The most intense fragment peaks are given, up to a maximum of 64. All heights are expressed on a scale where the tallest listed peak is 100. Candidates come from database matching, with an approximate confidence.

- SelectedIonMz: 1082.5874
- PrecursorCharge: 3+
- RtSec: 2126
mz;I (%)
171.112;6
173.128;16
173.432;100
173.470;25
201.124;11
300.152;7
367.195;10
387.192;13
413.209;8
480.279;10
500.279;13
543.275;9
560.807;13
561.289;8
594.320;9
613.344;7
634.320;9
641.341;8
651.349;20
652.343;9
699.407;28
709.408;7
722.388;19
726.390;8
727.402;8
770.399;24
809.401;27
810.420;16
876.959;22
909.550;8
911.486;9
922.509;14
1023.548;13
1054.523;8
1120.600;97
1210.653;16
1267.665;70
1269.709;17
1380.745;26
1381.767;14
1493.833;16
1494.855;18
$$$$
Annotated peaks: y3 (367.195), y4 (480.279), y5 (594.320), y6 (651.349), y7 (722.388), y8 (809.401), y9 (922.509), y10 (1023.548), y11 (1120.600), y11^2 (560.807), y12 (1267.665), y13 (1380.745), y14 (1493.833), b2 (201.124), b4 (387.192), b5 (500.279), b7 (699.407), b9 (909.550), b12 (1210.653), b16^2 (770.399), b18^2 (876.959), y6-NH3 (634.320), a2 (173.128), int IG (171.112)
Assignment: SIGEIKAPLSDVSGNANVLIFPTLSAGNIGYK
Est. probability: 0.99
PTMs: none; Molecular formula: C146H237N37O46; Bonds covered: 19 of 31; Organism: Fusobacterium nucleatum; Precursor neutral mass: 3244.740 Da; Order not shown by the fragments: S1-I2, G3-E4, K6-A7, P8-L9, S10-V12, S13-A16, N17-V18, G30-K32

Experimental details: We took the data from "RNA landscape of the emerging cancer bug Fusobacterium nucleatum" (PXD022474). Biological source: Fusobacterium nucleatum subsp. nucleatum ATCC 23726. Protein cleavage by trypsin. Instrument = Orbitrap Fusion; fragmentation = HCD.